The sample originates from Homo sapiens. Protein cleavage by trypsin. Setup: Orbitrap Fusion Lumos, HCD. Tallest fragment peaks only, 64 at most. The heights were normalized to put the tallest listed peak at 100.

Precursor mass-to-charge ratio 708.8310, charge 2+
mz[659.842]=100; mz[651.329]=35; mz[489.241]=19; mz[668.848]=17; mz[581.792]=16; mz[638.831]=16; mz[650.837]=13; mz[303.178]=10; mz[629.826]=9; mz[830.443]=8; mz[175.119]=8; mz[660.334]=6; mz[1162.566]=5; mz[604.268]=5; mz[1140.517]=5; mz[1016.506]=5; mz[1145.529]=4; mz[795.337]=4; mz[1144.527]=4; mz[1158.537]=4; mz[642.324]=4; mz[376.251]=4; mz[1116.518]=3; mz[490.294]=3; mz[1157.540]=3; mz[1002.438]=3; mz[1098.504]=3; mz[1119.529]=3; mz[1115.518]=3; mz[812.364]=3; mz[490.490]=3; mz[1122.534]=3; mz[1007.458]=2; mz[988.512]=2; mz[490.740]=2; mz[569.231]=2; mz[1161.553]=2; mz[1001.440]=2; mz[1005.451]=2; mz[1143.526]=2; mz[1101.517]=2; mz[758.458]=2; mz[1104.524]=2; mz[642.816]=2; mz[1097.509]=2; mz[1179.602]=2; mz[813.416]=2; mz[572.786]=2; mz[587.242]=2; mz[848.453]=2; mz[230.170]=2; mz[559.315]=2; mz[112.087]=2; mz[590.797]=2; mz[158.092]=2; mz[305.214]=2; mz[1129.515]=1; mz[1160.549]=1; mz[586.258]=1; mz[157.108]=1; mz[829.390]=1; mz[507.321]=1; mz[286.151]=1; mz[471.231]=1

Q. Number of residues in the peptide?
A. Its length is 10 residues.

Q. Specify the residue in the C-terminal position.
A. Arginine (R)

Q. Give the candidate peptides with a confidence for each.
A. [TMTpro]-ANS[Phospho]RDGEAGR
Reliability: confident

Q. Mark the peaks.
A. 112.09 (imm(R-NH3)) | 157.11 (y1-H2O) | 158.09 (y1-NH3) | 175.12 (y1) | 286.15 (y3-NH3) | 303.18 (y3) | 305.21 (intact tag) | 376.25 (b1) | 471.23 (y5-H2O) | 489.24 (y5) | 490.29 (b2) | 559.32 (b3-H3PO4) | 572.79 (b9-H3PO4^2+) | 586.26 (y6-H2O) | 587.24 (y6-NH3) | 604.27 (y6) | 659.84 (precursor-H3PO4^2+) | 829.39 (y8-H3PO4) | 830.44 (b5-H3PO4) | 1016.51 (b7-H3PO4)

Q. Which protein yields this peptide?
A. Rho guanine nucleotide exchange factor 2 (ARHGEF2, Q92974), residues 780 to 789.

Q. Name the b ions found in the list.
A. b1 and b2.

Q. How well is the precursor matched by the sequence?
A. The deviation from the calculated m/z of 708.8312 is -0.3 ppm.